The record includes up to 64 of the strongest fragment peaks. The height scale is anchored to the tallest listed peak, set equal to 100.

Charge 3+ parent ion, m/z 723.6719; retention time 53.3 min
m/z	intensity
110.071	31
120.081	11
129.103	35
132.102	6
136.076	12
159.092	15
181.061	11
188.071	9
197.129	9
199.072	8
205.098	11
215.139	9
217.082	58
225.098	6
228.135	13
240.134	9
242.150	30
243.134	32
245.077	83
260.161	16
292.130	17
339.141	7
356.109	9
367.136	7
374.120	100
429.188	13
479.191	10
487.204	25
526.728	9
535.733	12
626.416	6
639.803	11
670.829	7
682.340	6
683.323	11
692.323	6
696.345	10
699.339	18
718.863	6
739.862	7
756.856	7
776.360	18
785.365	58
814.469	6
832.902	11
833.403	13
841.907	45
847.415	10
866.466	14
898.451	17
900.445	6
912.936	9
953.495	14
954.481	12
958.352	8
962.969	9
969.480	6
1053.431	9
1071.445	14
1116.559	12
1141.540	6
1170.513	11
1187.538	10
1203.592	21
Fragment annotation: y1 +W at 205.10; y2 +S at 292.13; y3 +H at 429.19; y7 at 866.47; y8 +S at 953.50; y9 +Y at 1116.56; y10 +S at 1203.59; y11++ +H at 670.83; y12++ +G at 699.34; y13++ +D at 756.86; y14++ +G at 785.37; y15++ +L at 841.91; y16++ +L at 898.45; y17++ +E at 962.97; b2 +DE at 245.08; b3 +E at 374.12; b4 +L at 487.20; y14-H2O++ at 776.36; y15-H2O++ at 832.90; b3-H2O at 356.11; a2 at 217.08; int EL-CO at 215.14; int HS at 225.10; int EL at 243.13; int GDGH at 367.14; imm(H) at 110.07; imm(Y) at 136.08; imm(W) at 159.09; y15-H2O++ isotope at 833.40
Top candidate: DEELLGDGHSYSPRAIHSW - 99%
PTMs: none
Elemental formula: C95H137N27O32
Calculated monoisotopic mass: 2167.9923 Da
Mass error: +0.7 ppm
Matched intensity: 65%

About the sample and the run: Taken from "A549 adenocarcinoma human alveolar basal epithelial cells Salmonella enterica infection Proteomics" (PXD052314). Species in the dataset: Escherichia coli and Homo sapiens. The sample: strain: A549; material: cells. Protease digestion: not performed. Measured on Orbitrap Exploris 480 (HCD).